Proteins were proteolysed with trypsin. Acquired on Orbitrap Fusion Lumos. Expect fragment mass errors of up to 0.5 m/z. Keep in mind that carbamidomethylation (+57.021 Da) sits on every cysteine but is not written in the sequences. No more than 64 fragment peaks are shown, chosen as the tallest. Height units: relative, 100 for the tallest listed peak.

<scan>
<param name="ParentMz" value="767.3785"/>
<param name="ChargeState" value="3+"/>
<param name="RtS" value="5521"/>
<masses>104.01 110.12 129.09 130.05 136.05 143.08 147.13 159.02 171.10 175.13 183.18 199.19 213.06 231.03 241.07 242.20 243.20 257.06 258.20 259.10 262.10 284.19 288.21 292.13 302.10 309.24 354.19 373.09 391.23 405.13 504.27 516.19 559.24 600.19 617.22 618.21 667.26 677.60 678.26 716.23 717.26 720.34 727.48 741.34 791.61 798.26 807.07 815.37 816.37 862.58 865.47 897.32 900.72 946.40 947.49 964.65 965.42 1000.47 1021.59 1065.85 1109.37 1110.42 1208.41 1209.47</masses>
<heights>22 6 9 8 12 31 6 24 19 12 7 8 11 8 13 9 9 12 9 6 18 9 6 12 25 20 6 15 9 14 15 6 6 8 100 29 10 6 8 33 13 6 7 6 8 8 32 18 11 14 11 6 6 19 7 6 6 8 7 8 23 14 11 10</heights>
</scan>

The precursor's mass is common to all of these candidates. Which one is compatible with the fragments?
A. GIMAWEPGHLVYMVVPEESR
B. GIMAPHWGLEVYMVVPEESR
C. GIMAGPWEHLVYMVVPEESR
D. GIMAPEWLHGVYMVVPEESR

Candidate A, GIMAWEPGHLVYMVVPEESR. Matched b and y ions by option: 19 for A, 17 for B, 17 for C and 17 for D.

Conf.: almost certain
Interpreted peaks: y5 = 617.22 | y6 = 716.23 | y14²⁺ = 807.07 | a2 = 143.08 | y5 13C = 618.21 | b3 = 302.10 | immonium W = 159.02 | y9 = 1109.37 | immonium M = 104.01 | y5²⁺ = 309.24 | y8 = 946.40 | b2 = 171.10 | y7 = 815.37 | y2 = 262.10 | b4 = 373.09 | y9 13C = 1110.42 | y15-H2O²⁺ = 862.58 | y6 13C = 717.26 | y1 = 175.13 | immonium Y = 136.05 | y7 13C = 816.37 | y10 = 1208.41 | y10 13C = 1209.47 | y17³⁺ = 667.26 | b3-H2O = 284.19 | y3 = 391.23 | y18²⁺ = 1065.85 | y5-NH3 = 600.19 | y17²⁺ = 1000.47 | b12²⁺ = 678.26 | y8 13C = 947.49 | b5 = 559.24 | immonium H = 110.12 | y16²⁺ = 964.65